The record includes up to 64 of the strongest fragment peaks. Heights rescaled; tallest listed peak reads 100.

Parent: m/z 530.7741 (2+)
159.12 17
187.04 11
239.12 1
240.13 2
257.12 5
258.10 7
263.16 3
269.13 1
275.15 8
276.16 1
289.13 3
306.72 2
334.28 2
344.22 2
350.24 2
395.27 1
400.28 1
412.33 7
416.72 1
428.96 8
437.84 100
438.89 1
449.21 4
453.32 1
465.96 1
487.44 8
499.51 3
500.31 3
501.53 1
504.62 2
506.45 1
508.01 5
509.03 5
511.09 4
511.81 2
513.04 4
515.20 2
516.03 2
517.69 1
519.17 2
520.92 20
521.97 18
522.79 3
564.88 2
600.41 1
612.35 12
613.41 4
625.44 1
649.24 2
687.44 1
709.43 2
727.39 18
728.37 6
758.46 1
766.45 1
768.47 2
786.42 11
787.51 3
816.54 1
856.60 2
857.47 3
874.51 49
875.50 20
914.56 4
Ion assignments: 275.15 y2 +QK, 412.33 y3 +H, 263.16 y4++ +L, 612.35 y5 +S, 727.39 y6 +D, 874.51 y7 +F, 437.84 y7++, 487.44 y8++ +V, 187.04 b2 +SV, 449.21 b4 +FD, 786.42 b7 +SLH, 914.56 b8 +Q, 257.12 y2-H2O, 258.10 y2-NH3, 709.43 y6-H2O, 857.47 y7-NH3, 159.12 a2, 613.41 y5 13C, 728.37 y6 13C, 787.51 b7 13C, 875.50 y7 13C
Best hit: SVFDSLHQK [0.99]
Theoretical neutral mass: 1059.5349 Da
Precursor error: -1.2 ppm
Share of listed intensity explained: 71%
Bonds covered: 8 of 8
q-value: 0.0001
From protein: Uncharacterized protein (Tb10.70.7650, Q38CI0)
Location: 523-531
Organism: Trypanosoma brucei
Neutral mass: 1059.534 Da
Order not fixed by the main ion series: none

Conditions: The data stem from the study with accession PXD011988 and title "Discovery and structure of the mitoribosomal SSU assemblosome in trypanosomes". Origin (species): Trypanosoma brucei brucei TREU927. Affinity-purified small subunit assembly intermediate of the Trypanosoma brucei mitochondrial ribosome was analysed by LC-MS/MS to inventory mitoribosomal proteins and maturation factors. The inventory supported a cryo-EM structure. No comparison groups are designed. The sample: strain: TREU927; material: affinity-purified mitoribosomal small subunit assembly intermediate. Digested with trypsin. The measurements were made on LTQ Orbitrap Elite. Fragments were measured at unit resolution, so match them within 0.5 m/z.